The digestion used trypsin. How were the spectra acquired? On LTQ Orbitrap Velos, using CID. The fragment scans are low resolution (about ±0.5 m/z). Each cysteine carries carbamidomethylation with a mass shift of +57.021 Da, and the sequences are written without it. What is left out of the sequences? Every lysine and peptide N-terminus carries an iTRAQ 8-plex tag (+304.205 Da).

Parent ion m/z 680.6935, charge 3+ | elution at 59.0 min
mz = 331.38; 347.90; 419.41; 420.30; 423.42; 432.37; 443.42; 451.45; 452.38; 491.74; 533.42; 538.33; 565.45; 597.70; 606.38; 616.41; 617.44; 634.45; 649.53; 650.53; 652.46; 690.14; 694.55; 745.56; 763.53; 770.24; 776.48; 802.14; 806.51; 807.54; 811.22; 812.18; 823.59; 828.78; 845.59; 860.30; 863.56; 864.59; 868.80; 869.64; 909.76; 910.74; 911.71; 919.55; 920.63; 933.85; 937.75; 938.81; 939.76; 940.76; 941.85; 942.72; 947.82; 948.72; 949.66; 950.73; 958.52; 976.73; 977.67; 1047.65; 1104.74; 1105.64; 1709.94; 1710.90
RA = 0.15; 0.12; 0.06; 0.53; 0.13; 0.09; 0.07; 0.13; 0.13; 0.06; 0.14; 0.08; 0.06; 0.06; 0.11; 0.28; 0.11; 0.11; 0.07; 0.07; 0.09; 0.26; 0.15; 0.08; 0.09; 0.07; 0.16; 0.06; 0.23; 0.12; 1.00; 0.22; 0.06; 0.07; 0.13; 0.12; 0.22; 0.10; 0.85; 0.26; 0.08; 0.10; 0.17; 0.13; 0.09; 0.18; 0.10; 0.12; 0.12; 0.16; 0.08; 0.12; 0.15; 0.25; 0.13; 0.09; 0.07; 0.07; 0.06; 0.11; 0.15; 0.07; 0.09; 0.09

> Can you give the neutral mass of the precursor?
Take the m/z, subtract 1.00728, multiply what remains by 3, and you get 2039.059 Da.

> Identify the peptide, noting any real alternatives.
* DLENSLQIEAYERR | 99%

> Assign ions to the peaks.
331.38 -> y2, 347.90 -> y5^2, 420.30 -> b1, 432.37 -> b5^2, 443.42 -> y3-17, 533.42 -> b2, 606.38 -> y4-17, 634.45 -> a3, 690.14 -> y11^2, 694.55 -> y5, 745.56 -> y12-18^2, 776.48 -> b4, 802.14 -> y13-18^2, 806.51 -> y6-17, 807.54 -> y6-17 iso1, 811.22 -> y13^2, 823.59 -> y6, 845.59 -> b5-18, 863.56 -> b5, 864.59 -> b5 iso1, 919.55 -> y7-17, 920.63 -> y7-17 iso1, 933.85 -> b13^2, 958.52 -> b6-18, 976.73 -> b6, 1047.65 -> y8-17, 1104.74 -> b7, 1105.64 -> b7 iso1, 1709.94 -> b12, 1710.90 -> b12 iso1

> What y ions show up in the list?
y2, y5, y6, y11 and y13.